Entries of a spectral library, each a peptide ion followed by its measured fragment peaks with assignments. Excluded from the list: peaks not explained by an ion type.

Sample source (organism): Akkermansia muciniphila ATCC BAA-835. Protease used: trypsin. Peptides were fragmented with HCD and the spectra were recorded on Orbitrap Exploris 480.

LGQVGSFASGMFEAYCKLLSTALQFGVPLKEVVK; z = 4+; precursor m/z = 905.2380
[101.07,47.7](immonium Q) [102.06,5.6](immonium E)
[104.05,6.8](immonium M) [120.08,38.2](immonium F)
[129.10,30.5](y1-H2O) [130.09,5.6](y1-NH3)
[136.08,15.1](immonium Y) [143.12,6.9](a2)
[147.11,12.6](y1) [171.11,16.1](b2)
[186.09,14.5](internal GQ) [201.12,5.4](internal LS)
[242.15,5.9](internal LQ) [246.18,8.5](y2)
[271.18,10.3](a3) [274.12,8.6](internal GSF-H2O)
[285.16,9.2](internal GQV) [292.13,6.2](internal GSF)
[299.17,100.0](b3) [363.17,7.2](internal GSFA)
[370.25,17.0](a4) [398.24,21.8](b4)
[406.76,10.5](y7++) [474.29,5.9](y4)
[558.35,9.7](y10++) [666.42,8.7](internal PLKEVV)
[678.92,6.6](y12++) [812.53,58.5](y7)
[911.59,8.7](y8) [924.49,9.8](y25+++)
[953.51,19.6](y26+++) [968.63,35.9](y9)
[977.20,18.8](y27+++) [1026.22,8.3](y28+++)
[1055.23,13.2](y29+++) [1074.24,33.8](y30+++)
[1115.68,36.0](y10) [1118.64,13.5](y20++)
[1154.17,8.6](y21++) [1218.67,12.5](y22++)
[1226.71,9.0](y11-NH3) [1243.75,13.8](y11)
[1356.83,9.2](y12) [1386.27,10.5](y25++)
[1429.79,17.1](y26++)
Posterior probability: 99%

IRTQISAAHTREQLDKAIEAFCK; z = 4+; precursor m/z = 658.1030
[110.07,14.9](immonium H) [120.08,69.1](immonium F)
[129.10,100.0](y1-H2O) [130.09,8.1](y1-NH3)
[147.11,14.2](y1) [250.12,12.4](y2)
[455.25,8.6](y8++) [468.23,10.2](y4)
[499.30,8.2](b4) [574.31,21.9](b15+++)
[596.97,8.9](y15+++) [597.27,18.8](y5)
[617.01,26.8](b16+++) [640.69,29.1](b17+++)
[653.61,16.8](precursor-H2O++++) [653.85,37.0](precursor-NH3++++)
[654.10,32.6](precursor-NH3++++ M+1) [710.35,22.6](y6)
[746.90,10.1](b13++) [781.39,23.9](y7)
[826.43,10.9](y14++) [841.49,18.5](b8)
[860.96,36.5](b15++) [894.96,20.4](y15++)
[925.00,11.3](b16++) [930.49,8.5](y16++)
Posterior probability: 99%

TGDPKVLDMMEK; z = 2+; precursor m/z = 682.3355
[102.06,5.1](immonium E) [104.05,11.1](immonium M)
[129.10,37.0](y1-H2O) [130.09,10.5](y1-NH3)
[131.08,2.1](a2) [147.11,19.5](y1)
[159.08,8.5](b2) [226.16,27.5](internal PK)
[258.14,13.2](y2-H2O) [274.10,15.6](b3)
[276.16,13.1](y2) [325.22,7.5](internal PKV)
[371.16,1.8](b4) [407.20,7.2](y3)
[438.31,3.4](internal PKVL) [488.75,1.6](y8-NH3++)
[497.26,9.6](y8++) [499.25,2.6](b5)
[536.78,3.3](y9-H2O++) [538.24,22.0](y4)
[545.79,100.0](y9++) [553.34,9.4](internal PKVLD)
[580.31,2.9](b6-H2O) [598.32,8.7](b6)
[603.30,3.8](y10++) [631.81,3.6](y11++)
[653.26,11.2](y5) [673.33,5.5](precursor-H2O++)
[684.38,6.7](internal PKVLDM) [711.40,4.7](b7)
[766.35,27.1](y6) [826.43,14.5](b8)
[847.41,2.8](y7-H2O) [865.42,46.2](y7)
[957.47,14.0](b9) [993.51,13.7](y8)
[1088.51,7.0](b10) [1090.56,21.6](y9)
[1217.56,4.2](b11)
Posterior probability: 99%